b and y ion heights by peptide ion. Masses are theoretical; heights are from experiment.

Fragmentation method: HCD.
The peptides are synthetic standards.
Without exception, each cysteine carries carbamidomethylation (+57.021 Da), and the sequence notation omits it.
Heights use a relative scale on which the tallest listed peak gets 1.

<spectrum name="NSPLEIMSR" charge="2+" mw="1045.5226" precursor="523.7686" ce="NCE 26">
<mz>175.119 202.082 262.151 299.135 393.191 423.231 466.747 506.276 635.318 748.402 845.455</mz>
<intensity>0.01 0.17 0.01 0.01 0.08 1.00 0.07 0.14 0.25 0.11 0.58</intensity>
<assignment>"y1" "b2" "y2" "b3" "y3" "y7++" "y8++" "y4" "y5" "y6" "y7"</assignment>
</spectrum>

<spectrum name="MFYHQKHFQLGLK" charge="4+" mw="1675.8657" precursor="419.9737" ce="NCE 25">
<mz>147.113 260.197 279.116 317.218 353.218 366.885 412.572 421.748 430.302 466.926 485.795 515.949 549.825 558.361 618.354 624.293 699.886 705.429 709.345 842.488 970.583</mz>
<intensity>0.14 0.01 0.02 0.05 0.03 0.01 0.12 0.07 0.08 0.32 0.02 1.00 0.14 0.03 0.22 0.01 0.06 0.05 0.04 0.03 0.01</intensity>
<assignment>"y1" "y2" "b2" "y3" "y6++" "y9+++" "y10+++" "y7++" "y4" "y11+++" "y8++" "y12+++" "y9++" "y5" "y10++" "b9++" "y11++" "y6" "b11++" "y7" "y8"</assignment>
</spectrum>

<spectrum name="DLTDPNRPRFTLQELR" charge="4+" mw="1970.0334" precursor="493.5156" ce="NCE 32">
<mz>175.119 229.118 273.156 288.203 417.246 476.253 509.623 545.304 547.966 580.333 581.648 619.343 657.333 658.383 658.388 763.931</mz>
<intensity>0.09 0.09 0.01 0.17 0.03 0.01 1.00 0.03 0.10 0.04 0.99 0.04 0.01 0.01 0.01 0.01</intensity>
<assignment>"y1" "b2" "y4++" "y2" "y3" "b12+++" "y12+++" "y4" "y13+++" "y9++" "y14+++" "y15+++" "b11++" "y10++" "y5" "y12++"</assignment>
</spectrum>

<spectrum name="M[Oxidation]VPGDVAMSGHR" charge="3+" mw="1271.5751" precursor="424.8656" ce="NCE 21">
<mz>175.119 228.619 247.111 294.140 329.658 379.192 436.706 456.231 465.217 513.743 516.212 563.277 587.272 615.281 658.309 686.318 757.377 872.404 929.426</mz>
<intensity>0.02 0.01 0.12 0.04 0.02 0.01 0.01 0.12 0.03 1.00 0.02 0.03 0.11 0.03 0.08 0.05 0.02 0.02 0.02</intensity>
<assignment>"y1" "y4++" "b2" "y5++" "y6++" "y7++" "y8++" "y4" "y9++" "y10++" "b5" "y11++" "y5" "b6" "y6" "b7" "y7" "y8" "y9"</assignment>
</spectrum>

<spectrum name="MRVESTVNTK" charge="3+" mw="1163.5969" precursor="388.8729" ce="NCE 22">
<mz>147.113 231.140 248.160 258.634 281.663 288.149 302.150 325.179 387.217 402.208 461.272 516.260 517.285 562.320 603.292 649.352 704.340 803.408</mz>
<intensity>0.23 0.08 0.20 0.23 0.18 0.25 0.14 0.07 0.26 0.19 1.00 0.61 0.46 0.56 0.36 0.41 0.37 0.07</intensity>
<assignment>"y1" "y4++" "y2" "b4++" "y5++" "b2" "b5++" "y6++" "b3" "b7++" "y4" "b4" "y9++" "y5" "b5" "y6" "b6" "b7"</assignment>
</spectrum>

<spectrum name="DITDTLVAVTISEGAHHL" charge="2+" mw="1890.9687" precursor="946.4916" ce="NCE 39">
<mz>132.102 229.118 269.161 330.166 406.220 445.193 534.278 546.241 659.325 750.353 863.437 928.499 964.485 1063.553 1134.590 1233.659</mz>
<intensity>0.12 1.00 0.97 0.60 0.55 0.15 0.40 0.72 0.20 0.46 0.22 0.17 0.37 0.22 0.39 0.30</intensity>
<assignment>"y1" "b2" "y2" "b3" "y3" "b4" "y5" "b5" "b6" "y7" "y8" "b9" "y9" "y10" "y11" "y12"</assignment>
</spectrum>

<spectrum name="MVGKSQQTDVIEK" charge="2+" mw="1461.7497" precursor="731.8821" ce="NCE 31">
<mz>147.113 231.116 276.155 288.138 389.239 416.233 488.232 488.308 503.265 524.269 537.766 588.317 594.308 603.335 616.828 631.323 658.829 666.362 704.383 759.382 832.441 860.429 960.500 975.456 1047.532 1074.525 1175.627 1187.609 1232.648 1316.651 1331.717</mz>
<intensity>0.32 0.30 0.47 0.09 0.31 0.13 0.15 0.26 0.14 0.02 0.07 0.22 0.02 0.11 1.00 0.07 0.03 0.33 0.19 0.07 0.16 0.03 0.16 0.18 0.90 0.21 0.04 0.13 0.39 0.06 0.03</intensity>
<assignment>"y1" "b2" "y2" "b3" "y3" "b4" "b9++" "y4" "b5" "y9++" "b10++" "y10++" "b11++" "y5" "y11++" "b6" "b12++" "y12++" "y6" "b7" "y7" "b8" "y8" "b9" "y9" "b10" "y10" "b11" "y11" "b12" "y12"</assignment>
</spectrum>

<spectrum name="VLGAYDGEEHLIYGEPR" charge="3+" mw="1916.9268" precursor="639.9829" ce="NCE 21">
<mz>175.119 213.160 270.181 272.172 341.218 458.236 592.783 619.309 621.299 650.320 707.833 734.383 789.365 824.884 853.394 909.936</mz>
<intensity>0.02 0.28 0.04 0.04 0.04 0.03 0.03 0.05 0.05 0.05 0.09 0.02 0.16 0.06 1.00 0.08</intensity>
<assignment>"y1" "b2" "b3" "y2" "b4" "y4" "b11++" "b6" "y5" "y11++" "y12++" "y6" "y13++" "y14++" "y15++" "y16++"</assignment>
</spectrum>

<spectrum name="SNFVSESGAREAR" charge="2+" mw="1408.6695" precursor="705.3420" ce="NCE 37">
<mz>175.119 202.082 246.156 349.151 373.699 962.465 1061.533 1164.528 1208.602 1235.565</mz>
<intensity>0.41 1.00 0.47 0.58 0.15 0.17 0.09 0.10 0.08 0.07</intensity>
<assignment>"y1" "b2" "y2" "b3" "y7++" "y9" "y10" "b11" "y11" "b12"</assignment>
</spectrum>

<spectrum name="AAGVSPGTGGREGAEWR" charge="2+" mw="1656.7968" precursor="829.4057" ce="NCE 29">
<mz>143.081 175.119 200.103 299.171 361.198 386.203 509.247 618.299 636.808 641.325 680.324 729.858 747.342 758.369 793.887 911.469 1017.486 1040.512 1168.571 1272.608 1297.613 1359.640 1483.692</mz>
<intensity>0.02 0.27 0.10 0.06 1.00 0.10 0.03 0.13 0.23 0.02 0.10 0.03 0.06 0.07 0.03 0.04 0.02 0.10 0.03 0.07 0.74 0.03 0.10</intensity>
<assignment>"b2" "y1" "b3" "b4" "y2" "b5" "y9++" "y5" "y12++" "b8" "y13++" "y14++" "y6" "y15++" "y16++" "b11" "y9" "b12" "b14" "y12" "b15" "y13" "b16"</assignment>
</spectrum>